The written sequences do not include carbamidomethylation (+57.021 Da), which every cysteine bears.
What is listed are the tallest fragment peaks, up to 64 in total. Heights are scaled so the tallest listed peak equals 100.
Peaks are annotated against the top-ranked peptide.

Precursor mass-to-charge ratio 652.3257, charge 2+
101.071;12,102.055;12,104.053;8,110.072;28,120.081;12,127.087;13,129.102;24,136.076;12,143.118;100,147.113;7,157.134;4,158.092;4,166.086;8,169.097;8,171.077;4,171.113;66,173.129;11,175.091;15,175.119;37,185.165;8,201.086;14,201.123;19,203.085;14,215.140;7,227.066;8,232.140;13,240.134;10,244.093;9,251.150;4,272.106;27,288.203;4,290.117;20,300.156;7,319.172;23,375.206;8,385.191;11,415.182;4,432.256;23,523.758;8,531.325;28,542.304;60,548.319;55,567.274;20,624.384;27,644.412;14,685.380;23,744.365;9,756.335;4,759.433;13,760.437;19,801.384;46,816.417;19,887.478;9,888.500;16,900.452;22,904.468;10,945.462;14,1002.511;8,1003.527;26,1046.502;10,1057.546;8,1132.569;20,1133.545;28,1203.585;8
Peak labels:
175.119: y1
288.203: y2
548.319: y4
685.380: y5
816.417: y6
945.462: y7
1046.502: y8
523.758: y8++
1133.545: y9
567.274: y9++
171.113: b2
756.335: b7
158.092: y1-NH3
240.134: b3-H2O
143.118: a2
102.055: immonium E
104.053: immonium M
110.072: immonium H
136.076: immonium Y
Possible identities:
#1 GISTEMHPYLR, 99%
Mods: none | Chemical formula: C57H90N16O17S | Error: -1.7 ppm | Cleavages seen: 8 of 10 | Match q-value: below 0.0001 | Precursor neutral mass: 1302.637 Da
Further peaks fit a co-eluting peptide: VAEDQDIVLSGR, 2+, precursor 651.34. Ions: y2 232.140, b3 300.156, y3 319.172, b4 415.182, y4 432.256, y5 531.325, y6 644.412, y7 759.433

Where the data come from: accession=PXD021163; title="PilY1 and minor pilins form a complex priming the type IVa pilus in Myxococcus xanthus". Source species: Myxococcus xanthus DK 1622. Digestion enzyme: trypsin. Spectrometer: Q Exactive.